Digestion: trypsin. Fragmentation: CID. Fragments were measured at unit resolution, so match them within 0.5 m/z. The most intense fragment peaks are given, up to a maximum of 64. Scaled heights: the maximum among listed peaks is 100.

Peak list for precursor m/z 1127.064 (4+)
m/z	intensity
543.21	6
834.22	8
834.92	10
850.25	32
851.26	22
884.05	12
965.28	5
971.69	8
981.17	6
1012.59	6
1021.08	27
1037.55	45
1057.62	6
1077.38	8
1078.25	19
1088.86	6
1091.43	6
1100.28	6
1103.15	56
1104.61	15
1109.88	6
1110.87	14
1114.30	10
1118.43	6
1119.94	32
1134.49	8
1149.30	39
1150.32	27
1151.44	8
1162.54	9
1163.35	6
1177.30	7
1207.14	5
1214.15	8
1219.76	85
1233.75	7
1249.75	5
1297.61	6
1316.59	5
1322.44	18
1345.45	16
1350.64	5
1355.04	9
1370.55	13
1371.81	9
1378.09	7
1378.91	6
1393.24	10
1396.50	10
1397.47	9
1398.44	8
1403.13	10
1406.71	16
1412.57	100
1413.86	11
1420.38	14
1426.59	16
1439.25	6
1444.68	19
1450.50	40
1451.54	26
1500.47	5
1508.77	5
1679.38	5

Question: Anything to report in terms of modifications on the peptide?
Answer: Yes, the peptide carries a TMT 6/10/11-plex tag on the N-terminus, carbamidomethylation on C5, carbamidomethylation on C8, carbamidomethylation on C13 and a TMT 6/10/11-plex tag on K25.

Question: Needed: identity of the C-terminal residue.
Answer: R = arginine.

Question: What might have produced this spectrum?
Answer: [TMT6plex]-TLVGC[Carbamidomethyl]FLC[Carbamidomethyl]TDRDC[Carbamidomethyl]NVILGSAQEFLK[TMT6plex]PSDSFSAGEPR 99%

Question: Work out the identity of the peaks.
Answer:
b3: 543.21
y8: 850.25
y8 isotope: 851.26
y14++: 884.05
y9: 965.28
b14++: 971.69
y16++: 1012.59
b15++: 1021.08
y26+++: 1037.55
y18++: 1091.43
y19++ or b25+++: 1119.94
b17++: 1134.49
y11: 1149.30
y11 isotope: 1150.32
b18++ or b8-H2O: 1162.54
b28+++: 1219.76
y34+++: 1355.04
b22++: 1370.55
b10: 1396.50
b10 isotope: 1397.47
b35+++: 1444.68
b24++: 1500.47

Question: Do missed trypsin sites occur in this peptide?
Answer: Missed cleavages: 1; C-terminal to R11.